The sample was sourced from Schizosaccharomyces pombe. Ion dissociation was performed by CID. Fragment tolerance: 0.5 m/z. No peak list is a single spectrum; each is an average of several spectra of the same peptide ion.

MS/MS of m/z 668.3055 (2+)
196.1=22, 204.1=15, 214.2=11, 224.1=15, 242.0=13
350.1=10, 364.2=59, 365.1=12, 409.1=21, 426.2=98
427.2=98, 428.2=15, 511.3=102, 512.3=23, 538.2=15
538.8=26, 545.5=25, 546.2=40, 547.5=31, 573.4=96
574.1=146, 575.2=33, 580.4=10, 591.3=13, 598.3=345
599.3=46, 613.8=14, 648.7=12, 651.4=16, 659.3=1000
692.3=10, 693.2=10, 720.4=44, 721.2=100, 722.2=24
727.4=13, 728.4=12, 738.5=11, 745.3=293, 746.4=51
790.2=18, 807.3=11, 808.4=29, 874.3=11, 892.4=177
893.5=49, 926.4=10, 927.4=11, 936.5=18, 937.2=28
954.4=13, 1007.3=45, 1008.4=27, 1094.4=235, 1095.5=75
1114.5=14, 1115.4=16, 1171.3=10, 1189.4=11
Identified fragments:
- y2+, 204.1
- y3+, 364.2
- y4+, 511.3
- y5+, 598.3
- y6+, 745.3
- y7+, 892.4
- y8+, 1007.3
- y9+, 1094.4
- b5+, 591.3
- y9-H2O++, 538.8
- b4-H2O+, 426.2
- b4-NH3+, 427.2
- b5-H2O+, 573.4
- b5-NH3+, 574.1
- b6-H2O+, 720.4
- b6-NH3+, 721.2
- b7-NH3+, 808.4
- p-H2O++, 659.3
- y3+ isotope, 365.1
- b4-NH3+ isotope, 428.2
- y4+ isotope, 512.3
- b5-NH3+ isotope, 575.2
- y5+ isotope, 599.3
- b6-NH3+ isotope, 722.2
- y6+ isotope, 746.4
- y7+ isotope, 893.5
- y8+ isotope, 1008.4
- y9+ isotope, 1095.5
Proposed sequence: QISDFFSFC[+57.0215]GK [99%]
PTMs: carbamidomethylation on C9 | Molecular formula: C61H86N14O18S | Intensity explained: 87% | Source protein: Protein vip1 (vip1, P87216) | Protein positions: 18-28 | Order not fixed by the main ion series: Q1-I2, G10-K11